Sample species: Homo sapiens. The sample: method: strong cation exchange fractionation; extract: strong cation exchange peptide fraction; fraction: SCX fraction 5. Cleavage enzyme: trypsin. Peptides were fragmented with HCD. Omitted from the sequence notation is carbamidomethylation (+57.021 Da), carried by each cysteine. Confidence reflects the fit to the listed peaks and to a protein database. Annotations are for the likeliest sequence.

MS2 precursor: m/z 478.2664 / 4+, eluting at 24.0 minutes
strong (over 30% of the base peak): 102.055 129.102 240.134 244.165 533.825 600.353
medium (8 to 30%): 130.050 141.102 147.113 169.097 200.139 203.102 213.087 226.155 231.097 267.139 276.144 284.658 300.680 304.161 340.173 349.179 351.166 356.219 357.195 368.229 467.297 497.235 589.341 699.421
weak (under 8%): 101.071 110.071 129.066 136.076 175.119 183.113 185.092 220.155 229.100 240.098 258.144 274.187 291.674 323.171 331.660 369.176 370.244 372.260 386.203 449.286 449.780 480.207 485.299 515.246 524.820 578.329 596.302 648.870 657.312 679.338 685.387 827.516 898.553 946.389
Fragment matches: y1 147.113, y2 244.165, y3 372.260, y5 600.353, y5²⁺ 300.680, y6 699.421, y7 827.516, y8 898.553, y8²⁺ 449.780, y9²⁺ 485.299, y10²⁺ 533.825, y10³⁺ 356.219, y12²⁺ 648.870, b2 258.144, b4 515.246, y1-H2O 129.102, y2-H2O 226.155, y11-H2O²⁺ 589.341, b2-H2O 240.134, b3-H2O 369.176, b3-H2O²⁺ 185.092, b4-H2O 497.235, b5-H2O 596.302, b6-H2O²⁺ 349.179, a1 102.055, internal PA-CO 141.102, internal PA 169.097, internal AK 200.139, internal TE-CO 203.102, internal TE-H2O 213.087, internal PM 229.100, internal TE 231.097, internal PMK 357.195, internal PAAK 368.229, internal AAKV 370.244, internal KEQ 386.203, internal PAAKV 467.297, imm(Q) 101.071
Peptide: EKEQVTEPAAKVPMKPK
Conf.: 0.99
Elemental formula: C84H144N22O26S
Monoisotopic mass: 1909.0343 Da
Explained intensity: 78%
Bond coverage: 12 of 16
From protein: Titin (TTN, Q8WZ42)
Location: 10786-10802
Taxon: Homo sapiens
Observed mass: 1909.036 Da
Order not shown by the fragments: E1-K2, E3-Q4, T6-E7, P13-M14